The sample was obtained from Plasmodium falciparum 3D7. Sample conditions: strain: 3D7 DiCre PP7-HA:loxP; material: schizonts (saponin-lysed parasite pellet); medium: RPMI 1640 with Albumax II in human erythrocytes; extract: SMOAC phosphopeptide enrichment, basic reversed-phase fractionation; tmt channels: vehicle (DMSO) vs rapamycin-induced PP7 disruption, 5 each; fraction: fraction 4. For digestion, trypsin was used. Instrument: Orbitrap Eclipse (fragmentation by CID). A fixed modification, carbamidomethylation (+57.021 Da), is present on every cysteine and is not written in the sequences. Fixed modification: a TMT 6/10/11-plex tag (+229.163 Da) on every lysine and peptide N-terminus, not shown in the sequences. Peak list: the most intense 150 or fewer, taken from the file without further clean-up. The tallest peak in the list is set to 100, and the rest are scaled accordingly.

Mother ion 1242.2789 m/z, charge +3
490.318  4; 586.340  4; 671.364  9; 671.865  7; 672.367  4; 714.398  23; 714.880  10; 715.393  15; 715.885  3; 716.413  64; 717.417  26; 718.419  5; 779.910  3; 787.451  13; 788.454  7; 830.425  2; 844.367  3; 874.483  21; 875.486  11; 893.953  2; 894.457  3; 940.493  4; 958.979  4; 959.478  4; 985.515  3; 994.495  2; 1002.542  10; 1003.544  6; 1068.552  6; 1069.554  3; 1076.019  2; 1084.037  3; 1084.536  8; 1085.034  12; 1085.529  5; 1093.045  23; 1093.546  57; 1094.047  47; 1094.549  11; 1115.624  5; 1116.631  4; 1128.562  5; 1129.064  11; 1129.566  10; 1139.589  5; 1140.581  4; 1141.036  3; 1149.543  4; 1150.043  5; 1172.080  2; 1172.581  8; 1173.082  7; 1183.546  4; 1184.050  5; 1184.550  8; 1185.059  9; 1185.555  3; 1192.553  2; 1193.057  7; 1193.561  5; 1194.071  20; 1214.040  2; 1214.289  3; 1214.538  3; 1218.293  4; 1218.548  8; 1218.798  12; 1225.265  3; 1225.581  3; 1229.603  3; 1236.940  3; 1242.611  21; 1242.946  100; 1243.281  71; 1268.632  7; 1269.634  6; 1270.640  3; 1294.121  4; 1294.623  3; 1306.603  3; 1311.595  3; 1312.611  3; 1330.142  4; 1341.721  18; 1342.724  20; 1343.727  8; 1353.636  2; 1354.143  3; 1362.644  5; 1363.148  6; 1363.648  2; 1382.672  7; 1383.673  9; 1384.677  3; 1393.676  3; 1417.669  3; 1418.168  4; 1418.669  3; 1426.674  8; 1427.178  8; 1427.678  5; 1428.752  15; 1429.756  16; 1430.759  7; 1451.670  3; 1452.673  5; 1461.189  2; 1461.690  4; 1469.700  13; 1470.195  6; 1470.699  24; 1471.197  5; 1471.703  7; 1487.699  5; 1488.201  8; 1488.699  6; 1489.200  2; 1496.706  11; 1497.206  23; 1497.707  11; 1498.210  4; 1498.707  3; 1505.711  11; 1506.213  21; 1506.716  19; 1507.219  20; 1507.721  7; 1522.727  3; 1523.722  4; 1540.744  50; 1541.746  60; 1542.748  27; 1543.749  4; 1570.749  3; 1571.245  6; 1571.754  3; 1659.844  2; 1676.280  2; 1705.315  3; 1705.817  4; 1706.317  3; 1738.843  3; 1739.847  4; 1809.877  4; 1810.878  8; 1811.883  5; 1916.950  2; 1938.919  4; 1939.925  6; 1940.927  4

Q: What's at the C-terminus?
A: K, that is, lysine.

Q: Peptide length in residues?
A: 31 residues.

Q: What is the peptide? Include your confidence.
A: SPTAQPEQAENSAPTAEQTESPELQSAPENK 0.99

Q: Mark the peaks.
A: {"490.32": "y2+", "716.41": "y4+", "787.45": "y5+", "874.48": "y6+", "1002.54": "y7+", "1115.62": "y8+", "1341.72": "y10+", "671.36": "y10++", "1428.75": "y11+", "714.88": "y11++", "893.95": "y14++", "1093.05": "y18++", "1128.56": "y19++", "1172.08": "y20++", "586.34": "b4+", "714.40": "b5+", "940.49": "b7+", "1068.55": "b8+", "1139.59": "b9+", "1268.63": "b10+", "1382.67": "b11+", "1469.70": "b12+", "1540.74": "b13+", "1738.84": "b15+", "1809.88": "b16+", "1938.92": "b17+", "985.52": "y7-NH3+", "1084.04": "y18-H2O++", "1084.54": "y18-NH3++", "1452.67": "b12-NH3+", "1522.73": "b13-H2O+", "1523.72": "b13-NH3+", "671.87": "y10++ 13C", "672.37": "y10++ 13C2", "717.42": "y4+ 13C", "718.42": "y4+ 13C2", "788.45": "y5+ 13C", "875.49": "y6+ 13C", "894.46": "y14++ 13C", "1003.54": "y7+ 13C", "1069.55": "b8+ 13C", "1085.03": "y18-NH3++ 13C", "1085.53": "y18-NH3++ 13C2", "1093.55": "y18++ 13C", "1094.05": "y18++ 13C2", "1094.55": "y18++ 13C3", "1116.63": "y8+ 13C", "1129.06": "y19++ 13C", "1129.57": "y19++ 13C2", "1269.63": "b10+ 13C", "1270.64": "b10+ 13C2", "1342.72": "y10+ 13C", "1343.73": "y10+ 13C2", "1383.67": "b11+ 13C", "1384.68": "b11+ 13C2", "1429.76": "y11+ 13C", "1430.76": "y11+ 13C2", "1541.75": "b13+ 13C", "1542.75": "b13+ 13C2", "1543.75": "b13+ 13C3", "1739.85": "b15+ 13C", "1810.88": "b16+ 13C", "1811.88": "b16+ 13C2", "1939.93": "b17+ 13C", "1940.93": "b17+ 13C2"}

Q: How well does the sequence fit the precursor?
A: Calculated m/z: 1242.2778; error: +0.8 ppm.

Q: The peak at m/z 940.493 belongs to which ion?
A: You are looking at b7+ at m/z 940.493, which corresponds to the first 7 residues (SPTAQPE), charge 1+.